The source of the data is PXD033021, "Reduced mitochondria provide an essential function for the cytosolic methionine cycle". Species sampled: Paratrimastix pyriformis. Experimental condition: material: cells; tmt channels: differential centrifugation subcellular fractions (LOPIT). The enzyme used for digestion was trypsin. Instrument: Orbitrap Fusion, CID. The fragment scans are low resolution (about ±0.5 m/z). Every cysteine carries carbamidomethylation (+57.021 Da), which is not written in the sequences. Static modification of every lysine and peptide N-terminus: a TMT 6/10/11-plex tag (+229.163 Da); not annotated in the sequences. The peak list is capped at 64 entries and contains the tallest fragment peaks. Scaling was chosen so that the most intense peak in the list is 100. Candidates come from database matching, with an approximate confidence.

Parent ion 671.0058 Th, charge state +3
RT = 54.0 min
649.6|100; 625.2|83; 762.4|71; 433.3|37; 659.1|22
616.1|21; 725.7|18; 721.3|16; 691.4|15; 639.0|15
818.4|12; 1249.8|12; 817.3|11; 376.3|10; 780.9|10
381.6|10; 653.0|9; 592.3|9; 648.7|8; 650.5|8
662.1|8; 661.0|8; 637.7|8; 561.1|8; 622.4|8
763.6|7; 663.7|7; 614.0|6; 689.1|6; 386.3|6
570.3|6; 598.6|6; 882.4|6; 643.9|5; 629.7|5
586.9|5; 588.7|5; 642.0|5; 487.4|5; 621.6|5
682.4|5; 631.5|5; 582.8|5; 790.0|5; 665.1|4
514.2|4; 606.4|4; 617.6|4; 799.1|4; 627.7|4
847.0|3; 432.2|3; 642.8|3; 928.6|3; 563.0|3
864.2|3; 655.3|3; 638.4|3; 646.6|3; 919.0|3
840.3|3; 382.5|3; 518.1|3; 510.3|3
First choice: GTGM(ox)VAPCQTDSQGK
Confidence: near certain
Lower-ranked matches: none
Monoisotopic mass: 2009.9916 Da
Mass error: +2.0 ppm
Organism: Paratrimastix pyriformis
Order not fixed by the main ion series: G1-M4, P7-C8, Q9-D11
Labelled peaks: 625.2 = y9 2+ or b10 2+, 762.4 = b6, 433.3 = y2, 725.7 = b12 2+, 691.4 = b5, 818.4 = b14 2+, 376.3 = y1, 780.9 = b13-H2O 2+, 592.3 = b4, 661.0 = y10 2+, 763.6 = b6 iso1, 682.4 = b11 2+, 790.0 = b13 2+, 510.3 = b8 2+